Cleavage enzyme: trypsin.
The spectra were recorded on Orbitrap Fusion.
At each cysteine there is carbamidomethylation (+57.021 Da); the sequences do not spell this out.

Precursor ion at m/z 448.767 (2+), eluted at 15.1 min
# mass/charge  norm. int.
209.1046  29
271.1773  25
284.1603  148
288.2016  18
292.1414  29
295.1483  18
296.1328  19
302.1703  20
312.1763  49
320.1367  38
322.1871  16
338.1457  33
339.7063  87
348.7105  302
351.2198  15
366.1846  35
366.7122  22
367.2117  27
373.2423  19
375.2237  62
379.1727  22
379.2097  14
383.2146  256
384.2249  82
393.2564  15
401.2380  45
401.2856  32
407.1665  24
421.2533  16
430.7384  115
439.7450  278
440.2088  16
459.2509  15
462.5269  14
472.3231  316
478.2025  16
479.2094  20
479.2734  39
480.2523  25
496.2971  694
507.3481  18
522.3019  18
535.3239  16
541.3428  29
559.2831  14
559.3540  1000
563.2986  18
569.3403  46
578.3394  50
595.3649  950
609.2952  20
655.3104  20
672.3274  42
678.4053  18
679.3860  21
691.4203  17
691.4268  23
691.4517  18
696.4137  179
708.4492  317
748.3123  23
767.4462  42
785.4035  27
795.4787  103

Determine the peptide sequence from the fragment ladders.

The precursor is at m/z 448.767, its charge is 2+, and its neutral mass is 895.519 Da.

y series, reading in from the C-terminus, initial value water plus a proton (19.018):
y2 312.1763: +293.1585 = a gap consistent with H + R
y3 383.2146: +71.0383 = A
y4 496.2971: +113.0825 = L/I
y5 595.3649: +99.0678 = V
y6 708.4492: +113.0843 = L/I
y7 795.4787: +87.0295 = S
Remainder from the last y ion to MH+: 101.05 = T

Reading from the N-terminal end, the b series starts at a proton (1.007):
b ion 302.1703: +301.1630 = a gap, not read here
b ion 401.2380: +99.0677 = V

What the steps support is TSLVLA[gap 293.1585]; they leave the rest open. Read L as L or I.

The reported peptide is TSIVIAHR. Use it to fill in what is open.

293.1585 Da is HR, whose residues add up to 293.160.
Calculated mass 895.524 Da; observed 895.519 Da.

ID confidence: 99%
Assigned peaks:
209.10 AH internal
284.16 b3-H2O
295.15 y2-NH3
302.17 b3
312.18 y2
322.19 IAH internal
366.18 y3-NH3
373.24 a4
383.21 y3
401.24 b4
421.25 VIAH internal
479.27 y4-NH3
496.30 y4
578.34 y5-NH3
595.36 y5
691.43 y6-NH3
708.45 y6
795.48 y7